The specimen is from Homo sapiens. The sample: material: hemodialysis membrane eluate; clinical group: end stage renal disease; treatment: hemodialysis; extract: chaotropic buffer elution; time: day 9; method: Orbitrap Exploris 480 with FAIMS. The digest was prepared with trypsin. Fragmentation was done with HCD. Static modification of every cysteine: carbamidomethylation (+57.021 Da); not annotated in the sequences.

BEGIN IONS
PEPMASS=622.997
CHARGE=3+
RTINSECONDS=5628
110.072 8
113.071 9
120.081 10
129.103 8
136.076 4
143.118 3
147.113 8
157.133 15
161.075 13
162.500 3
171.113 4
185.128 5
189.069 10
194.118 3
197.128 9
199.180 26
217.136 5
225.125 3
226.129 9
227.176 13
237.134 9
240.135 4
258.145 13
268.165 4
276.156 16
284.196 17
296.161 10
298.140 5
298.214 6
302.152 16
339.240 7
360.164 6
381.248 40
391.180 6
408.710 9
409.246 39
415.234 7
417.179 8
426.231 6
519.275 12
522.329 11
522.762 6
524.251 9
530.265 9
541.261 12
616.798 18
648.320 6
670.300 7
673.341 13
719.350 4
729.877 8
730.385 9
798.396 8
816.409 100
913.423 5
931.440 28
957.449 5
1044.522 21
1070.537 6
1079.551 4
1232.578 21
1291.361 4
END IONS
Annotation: y1-H2O (129.103) | internal LG-CO (143.118) | y1 (147.113) | internal LA-CO (157.133) | internal GM-CO (161.075) | internal LG (171.113) | internal LA (185.128) | internal GM (189.069) | a2 (197.128) | internal IL-CO (199.180) | b2 (225.125) | internal IL (227.176) | y2-H2O (258.145) | a3 (268.165) | y2 (276.156) | internal LLG (284.196) | b3 (296.161) | internal PAE (298.140) | internal LAI (298.214) | internal LGM (302.152) | a4 (381.248) | y3 (391.180) | y7^2+ (408.710) | b4 (409.246) | internal GMLD (417.179) | y4 (519.275) | b5 (522.329) | y9^2+ (522.762) | internal PAEKD (541.261) | y11^2+ (616.798) | y5 (648.320) | y12^2+ (673.341) | y6 (719.350) | y13^2+ (729.877) | y7-H2O (798.396) | y7 (816.409) | y8-H2O (913.423) | y8 (931.440) | y9 (1044.522) | y11 (1232.578)
Peptide matches:
1. [-18.0106]-ELAILLGMLDPAEKDEK	0.75
Observed mass: 1865.969 Da